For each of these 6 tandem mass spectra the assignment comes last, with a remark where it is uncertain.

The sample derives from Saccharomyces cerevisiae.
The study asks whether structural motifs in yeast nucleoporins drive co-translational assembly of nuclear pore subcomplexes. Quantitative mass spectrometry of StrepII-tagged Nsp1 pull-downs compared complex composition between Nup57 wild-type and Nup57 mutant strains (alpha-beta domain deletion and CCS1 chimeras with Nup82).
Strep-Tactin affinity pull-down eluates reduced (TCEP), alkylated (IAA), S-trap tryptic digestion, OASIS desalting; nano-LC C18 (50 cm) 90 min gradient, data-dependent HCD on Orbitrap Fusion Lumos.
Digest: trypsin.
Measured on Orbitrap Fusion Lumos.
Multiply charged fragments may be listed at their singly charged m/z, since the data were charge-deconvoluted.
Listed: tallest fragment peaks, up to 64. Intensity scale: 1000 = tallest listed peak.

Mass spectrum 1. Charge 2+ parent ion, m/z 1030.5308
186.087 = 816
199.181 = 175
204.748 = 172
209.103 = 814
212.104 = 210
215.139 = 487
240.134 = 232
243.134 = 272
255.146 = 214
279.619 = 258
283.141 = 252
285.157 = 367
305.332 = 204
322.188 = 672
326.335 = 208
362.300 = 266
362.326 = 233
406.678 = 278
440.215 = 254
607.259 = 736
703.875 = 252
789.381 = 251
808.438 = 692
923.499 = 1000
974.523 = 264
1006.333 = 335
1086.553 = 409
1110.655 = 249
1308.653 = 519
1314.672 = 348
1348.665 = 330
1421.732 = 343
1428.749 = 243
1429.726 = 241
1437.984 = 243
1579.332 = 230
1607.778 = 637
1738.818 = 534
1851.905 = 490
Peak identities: no ion series assigned
Possible identities: not identified

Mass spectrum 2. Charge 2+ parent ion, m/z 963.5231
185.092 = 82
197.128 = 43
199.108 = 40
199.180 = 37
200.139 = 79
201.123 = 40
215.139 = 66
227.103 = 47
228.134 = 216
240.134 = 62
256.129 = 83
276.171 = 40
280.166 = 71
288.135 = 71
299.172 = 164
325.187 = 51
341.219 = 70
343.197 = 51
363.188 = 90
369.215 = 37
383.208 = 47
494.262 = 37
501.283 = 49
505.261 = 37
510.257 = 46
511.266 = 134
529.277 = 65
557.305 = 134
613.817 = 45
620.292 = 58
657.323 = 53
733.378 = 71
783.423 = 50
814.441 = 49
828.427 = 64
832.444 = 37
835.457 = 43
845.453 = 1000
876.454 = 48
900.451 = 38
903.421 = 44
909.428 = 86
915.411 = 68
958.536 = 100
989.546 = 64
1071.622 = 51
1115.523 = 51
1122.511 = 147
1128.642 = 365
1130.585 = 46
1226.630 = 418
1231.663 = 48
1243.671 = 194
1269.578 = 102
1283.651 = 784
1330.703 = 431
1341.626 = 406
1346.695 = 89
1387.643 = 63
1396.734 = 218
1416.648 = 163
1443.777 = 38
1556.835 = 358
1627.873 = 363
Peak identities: y7 (845.453) | y12 (1330.703) | y10 (1128.642) | y15 (1627.873) | b2 (228.134) | y11 (1243.671) | b3 (299.172) | y8 (958.536) | int(APS) (256.129) | int(PS) (185.092) | a2 (200.139) | y7-NH3 (828.427) | y9 (1071.622) | y15^2 (814.441) | int(PE) (227.103) | int(SI) (201.123) | int(PE-CO) (199.108) | y13 (1443.777) | int(LAPS) (369.215)
Possible identities:
  NLAPSISN[+0.9840]GLIPPEFISR - 0.99
Error: +3.0 ppm; Stretches of unproven order: N1-L2, P4-S5, P12-R18

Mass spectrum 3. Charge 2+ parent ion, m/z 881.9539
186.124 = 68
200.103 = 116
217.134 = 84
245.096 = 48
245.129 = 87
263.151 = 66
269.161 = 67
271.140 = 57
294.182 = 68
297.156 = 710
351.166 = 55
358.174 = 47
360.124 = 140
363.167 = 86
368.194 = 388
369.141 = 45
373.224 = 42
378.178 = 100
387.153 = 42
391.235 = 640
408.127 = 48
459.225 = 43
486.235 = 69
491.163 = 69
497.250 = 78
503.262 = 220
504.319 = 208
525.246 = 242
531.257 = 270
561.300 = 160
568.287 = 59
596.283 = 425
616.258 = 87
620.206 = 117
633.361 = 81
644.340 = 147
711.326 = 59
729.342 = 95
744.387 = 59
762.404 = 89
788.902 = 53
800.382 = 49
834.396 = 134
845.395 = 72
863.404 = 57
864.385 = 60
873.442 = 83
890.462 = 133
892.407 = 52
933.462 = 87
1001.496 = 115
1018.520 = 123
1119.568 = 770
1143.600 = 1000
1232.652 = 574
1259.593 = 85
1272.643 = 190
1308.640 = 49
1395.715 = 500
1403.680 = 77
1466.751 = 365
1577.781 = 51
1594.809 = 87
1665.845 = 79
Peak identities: y9 (1119.568) | b3 (297.156) | y3 (391.235) | y10 (1232.652) | y11 (1395.715) | b4 (368.194) | y12 (1466.751) | b5 (531.257) | a5 (503.262) | y4 (504.319) | b6 (644.340) | y7 (890.462) | y8 (1018.520) | int(AQ) (200.103) | b9 (1001.496) | y6 (762.404) | int(PF) (245.129) | y13 (1594.809) | int(QAY) (363.167) | b11 (1259.593) | int(PF-CO) (217.134) | b8 (873.442) | y5 (633.361) | y14 (1665.845) | y2 (294.182) | a3 (269.161) | y6-H2O (744.387) | int(AQA) (271.140) | b4-NH3 (351.166) | y13-H2O^2 (788.902) | y13-NH3 (1577.781) | int(TQQ) (358.174) | int(QEE-H2O) (369.141) | int(QEE) (387.153) | y3-H2O (373.224)
Possible identities:
  PAQAYITQQEELPFK - 0.99
Error: -0.3 ppm; Stretches of unproven order: F14-K15

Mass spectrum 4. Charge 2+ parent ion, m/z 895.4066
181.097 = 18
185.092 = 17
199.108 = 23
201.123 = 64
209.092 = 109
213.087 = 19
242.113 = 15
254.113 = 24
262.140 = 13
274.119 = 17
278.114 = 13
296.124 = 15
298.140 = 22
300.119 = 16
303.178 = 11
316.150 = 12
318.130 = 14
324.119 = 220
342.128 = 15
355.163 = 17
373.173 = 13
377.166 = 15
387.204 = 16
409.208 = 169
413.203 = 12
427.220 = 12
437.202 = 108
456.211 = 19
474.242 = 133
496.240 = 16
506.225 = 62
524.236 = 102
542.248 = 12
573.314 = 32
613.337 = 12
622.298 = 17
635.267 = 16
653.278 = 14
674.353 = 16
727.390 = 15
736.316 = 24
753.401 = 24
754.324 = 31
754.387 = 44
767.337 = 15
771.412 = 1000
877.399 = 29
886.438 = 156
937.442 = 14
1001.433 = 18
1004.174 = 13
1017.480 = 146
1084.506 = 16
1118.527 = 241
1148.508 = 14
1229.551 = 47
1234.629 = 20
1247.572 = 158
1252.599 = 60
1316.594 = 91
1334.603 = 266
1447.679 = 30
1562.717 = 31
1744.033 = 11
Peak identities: y7 (771.412) | y12 (1334.603) | y10 (1118.527) | b3-H2O (324.119) | y11 (1247.572) | y8 (886.438) | y9 (1017.480) | y4 (474.242) | b2-H2O (209.092) | b4-H2O (437.202) | b5-H2O (524.236) | y12-H2O (1316.594) | int(LS) (201.123) | y11-H2O (1229.551) | y7-NH3 (754.387) | y5 (573.314) | y14 (1562.717) | b7-H2O (754.324) | y13 (1447.679) | y7-H2O (753.401) | a2 (199.108) | int(DLS-H2O) (298.140) | int(PD) (213.087) | int(PD-CO) (185.092) | y6 (674.353) | int(SET-H2O) (300.119) | b3 (342.128) | b6-H2O (653.278) | int(SET) (318.130) | int(DLS) (316.150) | b5 (542.248) | int(PDLS) (413.203) | y2 (303.178)
Possible identities:
  EPDLSETMDPTVGNQR isolated at M+1 - 0.99
Stretches of unproven order: E1-P2, G13-N14, Q15-R16

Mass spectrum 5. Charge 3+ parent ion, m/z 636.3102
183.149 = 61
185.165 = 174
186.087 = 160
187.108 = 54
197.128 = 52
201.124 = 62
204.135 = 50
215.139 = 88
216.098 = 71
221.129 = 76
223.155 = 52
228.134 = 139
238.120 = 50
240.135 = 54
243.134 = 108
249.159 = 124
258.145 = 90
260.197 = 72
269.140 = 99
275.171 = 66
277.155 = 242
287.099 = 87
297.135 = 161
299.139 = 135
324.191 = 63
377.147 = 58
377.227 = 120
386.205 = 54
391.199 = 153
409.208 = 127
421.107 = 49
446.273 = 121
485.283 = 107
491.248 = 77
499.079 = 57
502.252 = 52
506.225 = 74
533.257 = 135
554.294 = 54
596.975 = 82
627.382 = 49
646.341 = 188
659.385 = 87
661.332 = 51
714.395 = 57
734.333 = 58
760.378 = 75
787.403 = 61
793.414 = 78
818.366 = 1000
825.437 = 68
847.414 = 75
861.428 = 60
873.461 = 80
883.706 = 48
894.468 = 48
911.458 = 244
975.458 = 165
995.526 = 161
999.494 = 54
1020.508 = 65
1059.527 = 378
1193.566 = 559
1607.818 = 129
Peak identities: y10 (1193.566) | y5 (646.341) | b2 (186.087) | y4 (533.257) | y2-NH3 (258.145) | y6 (793.414) | y8^2 (491.248) | y2 (275.171) | y3-H2O (386.205) | y11^2 (661.332) | y7 (894.468)
Possible identities:
  ANNGDIKPDSTFIEEQK isolated at M+1 - 0.65
  ANN[+0.9840]GDIKPDSTFIEEQK - 0.30
The 1 Da shift has two readings: isotope or deamidation.

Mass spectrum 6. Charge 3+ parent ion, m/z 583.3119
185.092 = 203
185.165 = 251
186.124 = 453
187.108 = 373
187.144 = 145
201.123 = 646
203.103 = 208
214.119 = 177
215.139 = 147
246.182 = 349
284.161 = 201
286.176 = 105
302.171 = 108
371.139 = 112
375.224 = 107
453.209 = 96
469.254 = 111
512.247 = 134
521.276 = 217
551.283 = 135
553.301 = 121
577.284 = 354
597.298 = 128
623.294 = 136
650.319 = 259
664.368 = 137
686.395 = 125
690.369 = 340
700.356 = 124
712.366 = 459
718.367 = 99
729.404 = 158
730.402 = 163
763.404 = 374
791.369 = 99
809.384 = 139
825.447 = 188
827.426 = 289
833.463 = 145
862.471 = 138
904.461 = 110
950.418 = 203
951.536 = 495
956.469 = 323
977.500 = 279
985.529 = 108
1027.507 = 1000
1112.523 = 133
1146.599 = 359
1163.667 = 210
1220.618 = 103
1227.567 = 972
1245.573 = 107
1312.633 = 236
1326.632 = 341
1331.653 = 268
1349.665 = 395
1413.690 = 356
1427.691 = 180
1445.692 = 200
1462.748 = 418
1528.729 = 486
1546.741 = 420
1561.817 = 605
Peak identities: y6 (712.366) | y7 (825.447) | a2 (215.139) | b7 (809.384) | y4 (512.247) | b8-H2O (904.461) | b7-H2O (791.369)
Possible identities:
  LEEHAQTIISLSYSR isolated at M+1 - 0.75